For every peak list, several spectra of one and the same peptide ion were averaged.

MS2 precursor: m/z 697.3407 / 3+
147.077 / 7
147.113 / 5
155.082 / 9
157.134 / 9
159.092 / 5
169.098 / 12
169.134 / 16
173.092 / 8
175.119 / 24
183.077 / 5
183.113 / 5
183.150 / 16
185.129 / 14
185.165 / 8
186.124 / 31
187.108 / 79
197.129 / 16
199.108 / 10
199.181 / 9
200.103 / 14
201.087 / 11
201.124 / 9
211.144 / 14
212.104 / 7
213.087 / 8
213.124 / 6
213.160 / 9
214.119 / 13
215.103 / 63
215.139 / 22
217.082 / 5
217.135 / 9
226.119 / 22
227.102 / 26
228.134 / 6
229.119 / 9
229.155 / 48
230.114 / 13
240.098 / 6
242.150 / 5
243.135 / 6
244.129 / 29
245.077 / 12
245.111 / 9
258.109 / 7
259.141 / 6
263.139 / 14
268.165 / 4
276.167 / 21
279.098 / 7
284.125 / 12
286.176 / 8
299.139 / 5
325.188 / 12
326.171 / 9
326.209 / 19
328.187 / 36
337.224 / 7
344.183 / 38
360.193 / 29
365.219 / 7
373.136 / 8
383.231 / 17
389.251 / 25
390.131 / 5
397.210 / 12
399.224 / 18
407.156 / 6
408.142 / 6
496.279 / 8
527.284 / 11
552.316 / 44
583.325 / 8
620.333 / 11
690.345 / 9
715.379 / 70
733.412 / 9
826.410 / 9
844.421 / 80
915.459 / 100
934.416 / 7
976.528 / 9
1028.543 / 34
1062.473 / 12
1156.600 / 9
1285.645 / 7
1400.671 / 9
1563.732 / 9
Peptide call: DVLAQYDEQLAEYYLTR
P(correct): 0.99
Chemical formula: C94H140N22O32
Calculated mass: 2089.0004 Da
Intensity explained: 62%
Marked peaks: 157.13 -> int. LA-CO, 173.09 -> int. AE-CO, 175.12 -> y1, 183.08 -> int. AE-H2O, 185.13 -> int. LA, 185.17 -> int. VL-CO, 186.12 -> y3-H2O++, 187.11 -> a2, 197.13 -> int. LT-H2O, 200.10 -> int. AQ, 201.09 -> int. AE, 213.16 -> int. VL, 215.10 -> b2, 215.14 -> int. LT, 217.08 -> int. DE-CO, 230.11 -> int. EQ-CO, 240.10 -> int. EQ-H2O, 242.15 -> int. QL, 245.08 -> int. DE, 258.11 -> int. EQ, 259.14 -> y2-NH3, 276.17 -> y2, 279.10 -> int. YD, 328.19 -> b3, 373.14 -> int. DEQ, 389.25 -> y3, 390.13 -> int. YDE-H2O, 399.22 -> b4, 407.16 -> int. QYD, 408.14 -> int. YDE, 527.28 -> b5, 552.32 -> y4, 690.35 -> b6, 715.38 -> y5, 826.41 -> y6-H2O, 844.42 -> y6, 915.46 -> y7, 934.42 -> b8, 1028.54 -> y8, 1062.47 -> b9, 1156.60 -> y9, 1285.65 -> y10, 1400.67 -> y11, 1563.73 -> y12

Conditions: Sample organism: Escherichia coli. Fragmentation mode: HCD.